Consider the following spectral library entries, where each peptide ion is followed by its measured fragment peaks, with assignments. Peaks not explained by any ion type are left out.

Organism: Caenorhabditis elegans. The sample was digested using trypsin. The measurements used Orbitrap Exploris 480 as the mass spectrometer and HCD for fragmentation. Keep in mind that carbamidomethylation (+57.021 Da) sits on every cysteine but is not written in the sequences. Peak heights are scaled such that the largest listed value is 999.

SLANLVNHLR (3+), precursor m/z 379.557
157.133   144 internal LA-CO
158.092   59 y1-NH3
173.127   999 a2
175.118   145 y1
185.127   51 internal LA
186.086   319 internal AN
201.122   176 b2
288.199   74 y2
299.170   136 internal LAN
319.688   91 y5 2+
376.230   81 y6 2+
425.261   88 y3
433.249   121 y7 2+
468.767   96 y8 2+
539.302   370 y4
638.367   299 y5
751.454   125 y6
Reliability: confident, 99%

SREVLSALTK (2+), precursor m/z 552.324
129.102   633 y1-H2O
129.113   80 Imm-R
130.086   328 y1-NH3
147.112   691 y1
215.138   70 internal LT
227.112   54 b2-NH3
230.149   208 y2-H2O
248.159   764 y2
361.246   97 y3
363.199   133 b7-H2O 2+
372.204   133 b7 2+
479.272   220 b9 2+
519.312   92 y5
543.320   346 p-H2O 2+
585.331   64 b5
672.369   146 b6
715.410   170 a7
743.400   957 b7
828.490   480 a8
856.484   999 b8
860.502   62 y8
929.539   129 a9
939.530   97 b9-H2O
957.535   342 b9
Reliability: confident, 99%

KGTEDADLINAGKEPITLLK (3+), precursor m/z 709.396
129.102   999 y1-H2O
130.086   160 y1-NH3
147.112   500 y1
186.124   242 b2
260.195   303 y2
592.348   123 y11 2+
602.274   160 b6
684.462   375 y6
703.719   362 p-NH3 3+
717.301   421 b7
721.857   246 b14 2+
813.506   207 y7
830.390   679 b8
925.482   168 b18-NH3 2+
943.462   365 b9
998.618   220 y9
1069.657   275 y10
1183.694   312 y11
Reliability: confident, 99%

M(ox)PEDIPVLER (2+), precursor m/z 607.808
175.118   174 y1
181.097   130 b2-CH4SO
197.128   86 internal PV
215.138   153 internal LE-CO
243.133   82 internal LE
245.094   154 b2
374.138   118 b3
489.162   89 b4
534.289   136 y9 2+
575.807   678 p-CH4SO 2+
598.799   193 p-H2O 2+
613.362   999 y5
726.439   183 y6
841.472   362 y7
970.523   192 y8
1067.573   227 y9
Reliability: confident, 99%